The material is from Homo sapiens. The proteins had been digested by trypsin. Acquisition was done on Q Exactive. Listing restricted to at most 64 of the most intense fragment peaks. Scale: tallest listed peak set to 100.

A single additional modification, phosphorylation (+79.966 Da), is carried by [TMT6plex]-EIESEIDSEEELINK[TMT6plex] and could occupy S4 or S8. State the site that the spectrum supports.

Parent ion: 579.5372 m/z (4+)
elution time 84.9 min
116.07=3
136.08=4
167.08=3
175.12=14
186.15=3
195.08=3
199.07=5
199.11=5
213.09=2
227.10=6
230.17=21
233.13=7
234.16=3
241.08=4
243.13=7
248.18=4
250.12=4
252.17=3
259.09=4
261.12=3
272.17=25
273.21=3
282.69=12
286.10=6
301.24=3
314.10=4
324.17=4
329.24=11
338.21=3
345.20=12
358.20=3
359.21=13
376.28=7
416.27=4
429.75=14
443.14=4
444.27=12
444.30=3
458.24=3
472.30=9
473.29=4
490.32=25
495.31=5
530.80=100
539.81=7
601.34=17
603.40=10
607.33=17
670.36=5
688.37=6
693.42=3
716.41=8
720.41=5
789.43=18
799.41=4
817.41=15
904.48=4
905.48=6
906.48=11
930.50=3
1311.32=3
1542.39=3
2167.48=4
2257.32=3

The ions b4 at 688.37, b5 at 817.41 and b6 at 930.50 fit S8 and not S4. S8 is the modified position, so the peptide reads [TMT6plex]-EIESEIDS[Phospho]EEELINK[TMT6plex].

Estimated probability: 99%
Marked peaks: {"tag ion": 230.17, "b1": 359.21, "y1": 376.28, "a2": 444.30, "b2": 472.30, "y2-NH3": 473.29, "y2": 490.32, "b3": 601.34, "y3": 603.40, "b4-H2O": 670.36, "b4": 688.37, "b5-H2O": 799.41, "b5": 817.41, "b6": 930.50}